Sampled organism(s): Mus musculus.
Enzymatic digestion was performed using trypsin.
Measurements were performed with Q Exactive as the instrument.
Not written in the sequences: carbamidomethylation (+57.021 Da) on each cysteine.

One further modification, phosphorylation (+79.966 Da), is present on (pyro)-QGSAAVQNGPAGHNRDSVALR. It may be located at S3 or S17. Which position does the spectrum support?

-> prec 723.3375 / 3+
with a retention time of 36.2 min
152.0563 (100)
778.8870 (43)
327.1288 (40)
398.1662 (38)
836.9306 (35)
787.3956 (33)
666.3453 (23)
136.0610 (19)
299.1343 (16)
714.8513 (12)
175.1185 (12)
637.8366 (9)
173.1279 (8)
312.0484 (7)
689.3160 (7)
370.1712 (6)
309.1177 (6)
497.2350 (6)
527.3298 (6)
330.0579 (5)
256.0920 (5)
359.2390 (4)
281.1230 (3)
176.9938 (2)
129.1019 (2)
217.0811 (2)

When tested against b4 at 327.1288, b5 at 398.1662 and b6 at 497.2350, the placement at S17 holds and the placement at S3 does not. It is on S17, making the peptide (pyro)-QGSAAVQNGPAGHNRDS(ph)VALR.

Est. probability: 0.99
Ions assigned: [(175.1185, "y1"), (359.2390, "y3"), (256.0920, "b3"), (327.1288, "b4"), (398.1662, "b5"), (497.2350, "b6"), (527.3298, "y5-H3PO4"), (637.8366, "y12-H3PO4++"), (666.3453, "y13-H3PO4++"), (787.3956, "y15-H3PO4++"), (836.9306, "y16-H3PO4++"), (309.1177, "b4-H2O"), (299.1343, "a4"), (370.1712, "a5")]